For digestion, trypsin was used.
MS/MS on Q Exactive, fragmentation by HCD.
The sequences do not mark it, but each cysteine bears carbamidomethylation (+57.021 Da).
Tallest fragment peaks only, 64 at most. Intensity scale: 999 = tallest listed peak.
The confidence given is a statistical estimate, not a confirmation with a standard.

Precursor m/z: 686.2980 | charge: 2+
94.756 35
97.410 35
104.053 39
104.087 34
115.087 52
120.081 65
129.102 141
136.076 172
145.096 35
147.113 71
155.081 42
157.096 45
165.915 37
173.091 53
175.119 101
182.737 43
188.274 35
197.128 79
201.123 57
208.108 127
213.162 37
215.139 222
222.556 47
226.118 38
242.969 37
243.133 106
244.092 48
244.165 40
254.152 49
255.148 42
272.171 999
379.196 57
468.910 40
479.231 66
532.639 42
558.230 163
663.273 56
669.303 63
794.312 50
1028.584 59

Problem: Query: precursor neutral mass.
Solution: 1370.581 Da, calculated as (m/z − 1.00728) × 2.

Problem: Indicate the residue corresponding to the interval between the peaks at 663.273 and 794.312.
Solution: Measured gap 131.039 versus residue mass 131.040: a match to methionine (M).

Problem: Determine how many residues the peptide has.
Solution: The peptide is 11 residues long.

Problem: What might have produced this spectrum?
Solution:
#1 ELATYMM[Oxidation]EDPR [0.95]

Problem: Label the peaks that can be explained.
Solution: 175.119 (y1), 272.171 (y2), 663.273 (y5), 794.312 (y6), 243.133 (b2), 255.148 (y2-NH3), 215.139 (a2), 145.096 (int(AT-CO)), 155.081 (int(AT-H2O)), 173.091 (int(AT)), 104.053 (M immonium), 136.076 (Y immonium)

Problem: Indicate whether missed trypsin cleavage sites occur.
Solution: No, none.